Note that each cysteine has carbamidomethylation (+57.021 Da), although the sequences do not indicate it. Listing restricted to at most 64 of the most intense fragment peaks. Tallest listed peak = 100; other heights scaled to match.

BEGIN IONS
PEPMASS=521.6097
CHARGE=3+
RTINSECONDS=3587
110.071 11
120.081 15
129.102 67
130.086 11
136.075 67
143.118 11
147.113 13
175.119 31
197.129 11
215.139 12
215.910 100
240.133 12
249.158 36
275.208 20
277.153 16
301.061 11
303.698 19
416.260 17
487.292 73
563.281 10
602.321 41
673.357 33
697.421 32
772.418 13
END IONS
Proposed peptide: YIASQVEVADAGALR
Certainty: 99%
Formula: C68H111N19O23 | Monoisotopic mass: 1561.8100 Da | Intensity explained: 50% | Backbone bonds with an ion: 8 of 14 | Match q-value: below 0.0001 | Organism: Streptococcus mutans | Measured neutral mass: 1561.807 Da | Order not shown by the fragments: Y1-I2, A3-Q5, V6-E7, G12-L14
Peak labels:
- imm. Y, 136.075
- y1, 175.119
- a2, 249.158
- b2, 277.153
- y4, 416.260
- y5, 487.292
- b5, 563.281
- y6, 602.321
- y7, 673.357
- y8, 772.418

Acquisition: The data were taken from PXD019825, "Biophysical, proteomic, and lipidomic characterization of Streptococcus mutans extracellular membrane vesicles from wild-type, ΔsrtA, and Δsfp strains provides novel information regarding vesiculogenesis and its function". The sample originates from Streptococcus mutans serotype C. Sample details: material: cytoplasmic membrane; medium: Terleckyj defined medium; genotype: sfp deletion. Protease for the digest: trypsin. MS/MS acquired on Q Exactive HF.